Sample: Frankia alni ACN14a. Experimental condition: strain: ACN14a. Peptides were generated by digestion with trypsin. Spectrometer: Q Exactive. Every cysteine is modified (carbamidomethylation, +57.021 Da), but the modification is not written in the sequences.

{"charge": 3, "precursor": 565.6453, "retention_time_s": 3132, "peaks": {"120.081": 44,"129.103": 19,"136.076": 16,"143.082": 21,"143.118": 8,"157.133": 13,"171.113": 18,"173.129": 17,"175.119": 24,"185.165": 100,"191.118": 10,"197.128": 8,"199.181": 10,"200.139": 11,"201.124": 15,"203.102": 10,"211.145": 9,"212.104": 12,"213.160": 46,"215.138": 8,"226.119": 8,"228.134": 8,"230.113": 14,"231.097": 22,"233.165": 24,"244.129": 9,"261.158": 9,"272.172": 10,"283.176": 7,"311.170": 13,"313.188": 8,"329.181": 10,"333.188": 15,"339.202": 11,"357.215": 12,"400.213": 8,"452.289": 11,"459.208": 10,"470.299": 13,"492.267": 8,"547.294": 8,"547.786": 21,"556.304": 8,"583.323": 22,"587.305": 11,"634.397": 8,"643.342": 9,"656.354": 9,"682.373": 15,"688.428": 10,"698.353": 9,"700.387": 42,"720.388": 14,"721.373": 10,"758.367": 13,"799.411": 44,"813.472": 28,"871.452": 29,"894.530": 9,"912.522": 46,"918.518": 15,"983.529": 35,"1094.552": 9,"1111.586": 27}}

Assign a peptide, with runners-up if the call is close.
AALGATVQAITDHLSAR
Estimated confidence: 0.99
Competing matches: -

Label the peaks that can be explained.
[(143.082, "b2"), (175.119, "y1"), (212.104, "GAT-H2O internal"), (230.113, "GAT internal"), (311.170, "TVQ-H2O internal"), (313.188, "b4"), (329.181, "TVQ internal"), (333.188, "y3"), (400.213, "y7++"), (492.267, "y9++"), (547.294, "y10-H2O++"), (547.786, "y10-NH3++"), (556.304, "y10++"), (656.354, "y12++"), (698.353, "y6"), (720.388, "y14++"), (799.411, "y7"), (983.529, "y9"), (1094.552, "y10-NH3"), (1111.586, "y10")]

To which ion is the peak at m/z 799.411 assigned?
The annotation at m/z 799.411 is y7, which stands for the last 7 residues (TDHLSAR), charge 1+.

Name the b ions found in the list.
b2 and b4.

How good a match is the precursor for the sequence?
Theoretical m/z = 565.6443, thus error = +1.7 ppm.